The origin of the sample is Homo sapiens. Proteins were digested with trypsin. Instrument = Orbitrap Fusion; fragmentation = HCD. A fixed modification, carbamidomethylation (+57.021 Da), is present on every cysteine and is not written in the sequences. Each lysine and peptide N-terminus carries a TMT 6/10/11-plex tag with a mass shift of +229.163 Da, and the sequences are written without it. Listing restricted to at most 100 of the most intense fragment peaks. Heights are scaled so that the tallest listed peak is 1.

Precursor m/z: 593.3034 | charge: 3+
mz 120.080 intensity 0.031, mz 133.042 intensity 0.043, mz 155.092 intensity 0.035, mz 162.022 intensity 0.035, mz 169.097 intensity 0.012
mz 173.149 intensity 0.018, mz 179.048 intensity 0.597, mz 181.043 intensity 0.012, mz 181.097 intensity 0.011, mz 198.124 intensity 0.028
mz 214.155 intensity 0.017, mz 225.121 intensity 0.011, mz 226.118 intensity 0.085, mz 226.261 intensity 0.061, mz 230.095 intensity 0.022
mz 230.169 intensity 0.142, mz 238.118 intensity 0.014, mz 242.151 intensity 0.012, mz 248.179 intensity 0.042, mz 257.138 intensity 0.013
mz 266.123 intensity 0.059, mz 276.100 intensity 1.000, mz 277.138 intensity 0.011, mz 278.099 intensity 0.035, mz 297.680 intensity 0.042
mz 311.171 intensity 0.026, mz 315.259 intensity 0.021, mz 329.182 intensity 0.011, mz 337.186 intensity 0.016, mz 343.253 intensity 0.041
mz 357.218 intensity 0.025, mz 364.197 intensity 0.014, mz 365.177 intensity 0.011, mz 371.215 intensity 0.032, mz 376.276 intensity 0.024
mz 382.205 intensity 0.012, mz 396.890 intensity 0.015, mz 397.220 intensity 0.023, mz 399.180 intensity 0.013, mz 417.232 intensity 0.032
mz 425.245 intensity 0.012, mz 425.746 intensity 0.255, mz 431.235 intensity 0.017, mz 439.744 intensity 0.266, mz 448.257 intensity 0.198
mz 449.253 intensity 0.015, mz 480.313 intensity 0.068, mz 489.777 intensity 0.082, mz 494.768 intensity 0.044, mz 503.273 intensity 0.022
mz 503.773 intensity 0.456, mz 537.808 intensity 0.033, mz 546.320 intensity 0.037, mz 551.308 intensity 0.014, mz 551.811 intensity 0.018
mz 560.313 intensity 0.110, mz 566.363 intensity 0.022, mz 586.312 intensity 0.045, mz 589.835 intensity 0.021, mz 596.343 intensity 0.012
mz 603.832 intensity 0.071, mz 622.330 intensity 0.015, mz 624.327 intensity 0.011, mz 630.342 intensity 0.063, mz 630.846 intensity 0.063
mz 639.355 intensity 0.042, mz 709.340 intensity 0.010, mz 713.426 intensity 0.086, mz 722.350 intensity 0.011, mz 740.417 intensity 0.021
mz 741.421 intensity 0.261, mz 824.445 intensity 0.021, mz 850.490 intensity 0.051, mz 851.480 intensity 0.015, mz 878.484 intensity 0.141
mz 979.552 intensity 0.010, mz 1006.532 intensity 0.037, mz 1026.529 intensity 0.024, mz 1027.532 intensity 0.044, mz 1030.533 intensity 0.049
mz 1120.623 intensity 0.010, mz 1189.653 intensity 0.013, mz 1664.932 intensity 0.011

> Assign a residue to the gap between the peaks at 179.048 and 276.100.
The gap comes to 97.052. The residue that fits is proline (P), residue mass 97.053.

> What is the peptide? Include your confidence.
1. LHNFHQLSAPQPC	0.99

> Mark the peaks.
* 179.048 = y1
* 276.100 = y2
* 343.253 = b1
* 480.313 = b2
* 297.680 = b3^2+
* 741.421 = b4
* 371.215 = b4^2+
* 878.484 = b5
* 439.744 = b5^2+
* 1006.532 = b6
* 503.773 = b6^2+
* 560.313 = b7^2+
* 603.832 = b8^2+
* 639.355 = b9^2+
* 431.235 = b5-NH3^2+
* 494.768 = b6-H2O^2+
* 551.308 = b7-H2O^2+
* 630.342 = b9-H2O^2+
* 315.259 = a1
* 566.363 = a3
* 713.426 = a4
* 850.490 = a5
* 169.097 = int AP
* 198.124 = int PQ-CO
* 214.155 = int QL-CO
* 226.118 = int PQ
* 242.151 = int QL
* 266.123 = int HQ
* 311.171 = int QLS-H2O
* 329.182 = int QLS
* 120.080 = imm(F)
* 133.042 = imm(C(cam))
* 230.169 = cleaved tag
* 551.811 = b7-H2O^2+ M+1
* 630.846 = b9-H2O^2+ M+1